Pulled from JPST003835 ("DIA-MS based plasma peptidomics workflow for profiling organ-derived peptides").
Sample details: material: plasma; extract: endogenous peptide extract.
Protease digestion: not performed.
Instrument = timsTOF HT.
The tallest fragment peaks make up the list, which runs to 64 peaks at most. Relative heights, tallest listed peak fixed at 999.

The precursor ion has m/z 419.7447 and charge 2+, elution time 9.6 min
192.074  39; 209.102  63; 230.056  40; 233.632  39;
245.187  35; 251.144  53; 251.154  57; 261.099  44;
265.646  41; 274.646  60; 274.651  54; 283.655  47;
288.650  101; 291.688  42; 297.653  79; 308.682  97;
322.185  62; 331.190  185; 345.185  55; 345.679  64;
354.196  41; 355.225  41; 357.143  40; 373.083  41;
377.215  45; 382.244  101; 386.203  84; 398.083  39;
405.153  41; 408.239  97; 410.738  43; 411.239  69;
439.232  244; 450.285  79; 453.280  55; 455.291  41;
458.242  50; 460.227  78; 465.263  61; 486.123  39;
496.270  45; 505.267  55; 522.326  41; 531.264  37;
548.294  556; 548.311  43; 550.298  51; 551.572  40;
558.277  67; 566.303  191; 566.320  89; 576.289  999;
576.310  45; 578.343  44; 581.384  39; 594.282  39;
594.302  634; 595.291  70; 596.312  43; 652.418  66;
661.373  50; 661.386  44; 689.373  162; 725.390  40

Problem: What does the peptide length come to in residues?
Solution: Residue count: 8.

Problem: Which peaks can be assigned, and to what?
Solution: int(AH) 209.102; y2 245.187; b6-H2O++ 288.650; b6++ 297.653; int(AHI) 322.185; b7-H2O++ 345.185; b7-NH3++ 345.679; b7++ 354.196; y7++ 355.225; y3 382.244; b4 386.203; int(AKAH) 408.239; parent-H2O++ 410.738; b5-H2O 439.232; int(KAHI) 450.285; y4 453.280; a6 566.303; b6-H2O 576.289; y5 581.384; b6 594.302; y6 652.418; b7-H2O 689.373

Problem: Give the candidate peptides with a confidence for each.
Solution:
- EGAKAHIL | 0.99

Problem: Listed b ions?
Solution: b4, b6 and b7.

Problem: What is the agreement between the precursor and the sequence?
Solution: Calculated m/z 419.7427 implies an error of +4.8 ppm.

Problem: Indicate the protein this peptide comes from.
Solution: Serine/threonine-protein kinase NLK (Nlk, O54949), residues 370 to 377.

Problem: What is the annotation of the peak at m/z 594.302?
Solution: Ion: b6. m/z: 594.302. Corresponds to the first 6 residues (EGAKAH), charge 1+.